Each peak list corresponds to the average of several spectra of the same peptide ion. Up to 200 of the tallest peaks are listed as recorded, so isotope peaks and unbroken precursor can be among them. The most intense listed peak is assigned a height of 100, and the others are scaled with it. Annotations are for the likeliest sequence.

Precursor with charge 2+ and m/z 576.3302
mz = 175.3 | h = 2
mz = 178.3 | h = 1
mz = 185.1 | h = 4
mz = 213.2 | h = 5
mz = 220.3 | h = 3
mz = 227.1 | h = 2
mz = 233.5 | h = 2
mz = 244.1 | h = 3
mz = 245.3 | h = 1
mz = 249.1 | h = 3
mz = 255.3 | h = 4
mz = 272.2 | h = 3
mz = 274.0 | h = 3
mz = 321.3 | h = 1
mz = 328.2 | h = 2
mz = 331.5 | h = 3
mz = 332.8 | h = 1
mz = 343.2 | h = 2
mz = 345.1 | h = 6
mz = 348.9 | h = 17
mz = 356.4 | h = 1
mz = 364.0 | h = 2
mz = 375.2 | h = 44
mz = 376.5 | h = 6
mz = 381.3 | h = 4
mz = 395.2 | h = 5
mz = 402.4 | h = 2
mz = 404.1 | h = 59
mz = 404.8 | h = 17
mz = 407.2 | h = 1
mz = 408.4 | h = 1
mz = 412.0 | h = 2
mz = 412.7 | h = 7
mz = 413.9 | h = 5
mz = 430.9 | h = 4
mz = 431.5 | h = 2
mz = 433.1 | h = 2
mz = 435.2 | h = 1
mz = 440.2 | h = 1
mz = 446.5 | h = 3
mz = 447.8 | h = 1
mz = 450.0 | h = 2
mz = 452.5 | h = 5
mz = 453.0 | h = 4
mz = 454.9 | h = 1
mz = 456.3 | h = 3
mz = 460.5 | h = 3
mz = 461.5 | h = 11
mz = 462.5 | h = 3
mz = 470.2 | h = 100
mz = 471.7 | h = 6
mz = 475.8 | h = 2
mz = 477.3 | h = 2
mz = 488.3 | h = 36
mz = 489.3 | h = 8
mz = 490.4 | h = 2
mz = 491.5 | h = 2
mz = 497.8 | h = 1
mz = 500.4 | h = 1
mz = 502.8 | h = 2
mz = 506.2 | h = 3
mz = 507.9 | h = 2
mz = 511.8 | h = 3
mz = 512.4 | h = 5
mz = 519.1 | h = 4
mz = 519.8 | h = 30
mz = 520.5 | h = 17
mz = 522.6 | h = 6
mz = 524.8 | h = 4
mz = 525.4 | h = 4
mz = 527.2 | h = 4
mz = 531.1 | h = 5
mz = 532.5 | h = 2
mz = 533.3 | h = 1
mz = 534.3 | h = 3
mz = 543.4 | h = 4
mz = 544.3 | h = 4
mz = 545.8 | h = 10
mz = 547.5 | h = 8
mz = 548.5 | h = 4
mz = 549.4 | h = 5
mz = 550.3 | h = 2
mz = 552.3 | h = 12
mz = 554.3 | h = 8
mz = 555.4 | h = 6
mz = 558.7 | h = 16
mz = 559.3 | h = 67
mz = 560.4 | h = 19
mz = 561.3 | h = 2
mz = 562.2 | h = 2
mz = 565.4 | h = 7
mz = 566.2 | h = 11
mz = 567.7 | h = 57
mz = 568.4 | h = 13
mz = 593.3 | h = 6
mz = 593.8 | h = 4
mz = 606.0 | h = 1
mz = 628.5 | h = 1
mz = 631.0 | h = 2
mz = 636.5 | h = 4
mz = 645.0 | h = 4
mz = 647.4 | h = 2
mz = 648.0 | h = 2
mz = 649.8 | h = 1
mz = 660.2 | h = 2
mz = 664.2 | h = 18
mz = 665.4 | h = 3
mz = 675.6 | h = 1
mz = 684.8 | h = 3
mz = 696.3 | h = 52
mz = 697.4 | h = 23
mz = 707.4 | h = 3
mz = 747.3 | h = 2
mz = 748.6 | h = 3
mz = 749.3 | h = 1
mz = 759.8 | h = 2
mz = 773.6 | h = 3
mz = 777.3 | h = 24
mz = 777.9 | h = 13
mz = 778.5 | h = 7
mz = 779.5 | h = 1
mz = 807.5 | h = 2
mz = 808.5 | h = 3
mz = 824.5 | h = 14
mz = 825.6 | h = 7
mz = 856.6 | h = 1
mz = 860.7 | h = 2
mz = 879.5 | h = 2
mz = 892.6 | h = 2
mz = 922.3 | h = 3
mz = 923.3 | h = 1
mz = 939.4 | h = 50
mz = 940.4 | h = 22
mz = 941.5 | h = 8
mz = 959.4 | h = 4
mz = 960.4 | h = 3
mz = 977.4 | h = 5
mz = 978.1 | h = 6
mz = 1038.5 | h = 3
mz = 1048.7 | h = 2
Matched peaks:
- y2, 274.0
- y3, 375.2
- y4, 488.3
- y5, 559.3
- y6, 696.3
- y6++, 348.9
- y7, 824.5
- y8, 939.4
- y8++, 470.2
- y9, 1038.5
- y9++, 519.8
- b2, 213.2
- b3, 328.2
- b4, 456.3
- b5, 593.3
- b6, 664.2
- b7, 777.3
- b9, 977.4
- b9-H2O, 959.4
- a2, 185.1
- precursor-H2O++, 567.7
- y4 isotope, 489.3
- y5 isotope, 560.4
- y6 isotope, 697.4
- y7 isotope, 825.6
- y8 isotope, 940.4
Leading candidate: IVDQHAITVR - near certain
Modified residues: none
Chemical formula: C50H86N16O15
Monoisotopic mass: 1150.6459 Da
Matched intensity: 56%
Bonds covered: 9 of 9
Organism: Escherichia coli

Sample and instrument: organism=Escherichia coli. Fragmented by CID. Low-resolution MS/MS; allow 0.5 m/z on fragment masses.